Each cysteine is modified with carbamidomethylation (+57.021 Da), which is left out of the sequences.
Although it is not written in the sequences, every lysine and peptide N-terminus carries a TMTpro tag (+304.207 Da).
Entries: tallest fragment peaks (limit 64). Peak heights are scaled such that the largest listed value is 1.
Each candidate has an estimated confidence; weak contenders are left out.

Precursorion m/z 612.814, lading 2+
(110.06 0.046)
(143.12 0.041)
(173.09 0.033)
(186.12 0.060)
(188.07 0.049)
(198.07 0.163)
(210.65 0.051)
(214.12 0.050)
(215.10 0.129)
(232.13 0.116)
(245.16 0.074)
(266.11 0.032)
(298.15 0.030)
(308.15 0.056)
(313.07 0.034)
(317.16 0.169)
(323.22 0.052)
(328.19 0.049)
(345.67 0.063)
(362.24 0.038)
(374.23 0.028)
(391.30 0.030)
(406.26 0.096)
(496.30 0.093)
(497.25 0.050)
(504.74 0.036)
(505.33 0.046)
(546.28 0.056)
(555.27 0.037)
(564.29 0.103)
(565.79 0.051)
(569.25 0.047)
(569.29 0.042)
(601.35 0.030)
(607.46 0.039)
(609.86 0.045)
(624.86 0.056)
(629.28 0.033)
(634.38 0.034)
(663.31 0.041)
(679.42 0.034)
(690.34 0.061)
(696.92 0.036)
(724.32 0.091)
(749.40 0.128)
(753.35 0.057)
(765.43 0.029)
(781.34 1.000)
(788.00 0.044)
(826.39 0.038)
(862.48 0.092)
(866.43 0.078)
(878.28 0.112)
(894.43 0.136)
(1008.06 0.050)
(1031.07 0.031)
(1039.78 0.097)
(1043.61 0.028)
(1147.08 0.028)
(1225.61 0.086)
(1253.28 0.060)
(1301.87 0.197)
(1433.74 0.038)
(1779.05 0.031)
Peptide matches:
1. GSDCGIVNV (firm, 99%)
Modifications: only the fixed ones
Intensity explained: 38%
Backbone bonds with an ion: 6 of 8
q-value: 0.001
From protein: Alpha-aminoadipic semialdehyde dehydrogenase (ALDH7A1, P49419)
Position in protein: 475-483
Taxon: Homo sapiens
Annotation: 214.12: y2-18 | 215.10: y2-17 | 232.13: y2 | 362.24: b1 | 546.28: b3-18 | 564.29: b3 | 724.32: b4 | 753.35: a5 | 781.34: b5 | 866.43: a6 | 894.43: b6

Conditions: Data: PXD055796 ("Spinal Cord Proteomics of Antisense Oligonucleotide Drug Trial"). The sample material stems from Homo sapiens. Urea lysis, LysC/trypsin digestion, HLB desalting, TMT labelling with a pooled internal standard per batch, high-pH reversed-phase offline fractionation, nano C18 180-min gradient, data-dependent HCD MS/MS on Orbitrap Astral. The proteins had been digested by trypsin. These are HCD spectra acquired on Orbitrap Astral.